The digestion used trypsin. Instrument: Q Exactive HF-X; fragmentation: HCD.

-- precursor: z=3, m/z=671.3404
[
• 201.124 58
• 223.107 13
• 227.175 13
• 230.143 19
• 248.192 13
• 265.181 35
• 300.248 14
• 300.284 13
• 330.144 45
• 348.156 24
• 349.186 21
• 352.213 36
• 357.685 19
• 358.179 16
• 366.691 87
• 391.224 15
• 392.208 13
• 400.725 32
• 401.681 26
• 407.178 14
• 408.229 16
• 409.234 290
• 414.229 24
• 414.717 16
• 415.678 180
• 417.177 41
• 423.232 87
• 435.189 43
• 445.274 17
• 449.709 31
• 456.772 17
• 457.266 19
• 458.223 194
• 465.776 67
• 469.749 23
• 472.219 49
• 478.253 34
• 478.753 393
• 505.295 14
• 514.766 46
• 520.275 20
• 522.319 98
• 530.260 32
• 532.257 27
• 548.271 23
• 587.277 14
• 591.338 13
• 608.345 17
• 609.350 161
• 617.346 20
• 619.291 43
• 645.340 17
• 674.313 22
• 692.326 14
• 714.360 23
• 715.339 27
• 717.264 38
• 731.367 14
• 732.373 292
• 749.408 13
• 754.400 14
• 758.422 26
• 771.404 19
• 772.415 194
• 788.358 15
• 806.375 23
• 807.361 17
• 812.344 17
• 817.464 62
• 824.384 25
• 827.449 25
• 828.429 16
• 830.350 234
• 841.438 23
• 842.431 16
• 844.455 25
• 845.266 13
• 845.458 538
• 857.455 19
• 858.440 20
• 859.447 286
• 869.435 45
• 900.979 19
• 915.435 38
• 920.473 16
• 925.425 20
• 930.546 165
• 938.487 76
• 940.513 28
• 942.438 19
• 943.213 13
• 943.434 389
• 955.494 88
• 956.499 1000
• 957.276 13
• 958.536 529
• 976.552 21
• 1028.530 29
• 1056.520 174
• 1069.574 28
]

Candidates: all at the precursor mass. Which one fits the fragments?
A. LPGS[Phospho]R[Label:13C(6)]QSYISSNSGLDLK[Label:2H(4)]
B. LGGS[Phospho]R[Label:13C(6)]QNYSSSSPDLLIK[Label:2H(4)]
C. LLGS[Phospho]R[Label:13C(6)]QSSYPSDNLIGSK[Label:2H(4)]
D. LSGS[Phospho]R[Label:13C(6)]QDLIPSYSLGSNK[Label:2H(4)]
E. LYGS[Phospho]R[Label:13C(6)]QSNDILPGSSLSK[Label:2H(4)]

(D)

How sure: highly likely, 90%
Next best: LS[Phospho]GSR[Label:13C(6)]QDLIPSYSLGSNK[Label:2H(4)] - less likely, 10%
Annotation for the leading candidate: 201.124 b2, 227.175 internal LI, 265.181 y2, 330.144 internal PSY-18, 348.156 internal PSY, 352.213 y3, 366.691 b7-98^2, 391.224 y4-18, 392.208 y4-17, 409.234 y4, 415.678 b7^2, 423.232 b8-98^2, 435.189 internal PSYS, 469.749 y9-18^2, 472.219 b8^2, 478.753 y9^2, 505.295 y5-17, 522.319 y5, 548.271 internal PSYSL, 591.338 y6-18, 609.350 y6, 617.346 b6-98, 732.373 b7-98, 754.400 y7-18, 772.415 y7, 812.344 b7-18, 830.350 b7, 841.438 y8-18, 845.458 b8-98, 857.455 y16-98^2, 859.447 y8, 869.435 y15-17^2, 900.979 y17-98^2, 915.435 a8, 925.425 b8-18, 938.487 y9-18, 943.434 b8, 956.499 y9, 958.536 b9-98, 1028.530 a9, 1056.520 b9, 1069.574 y10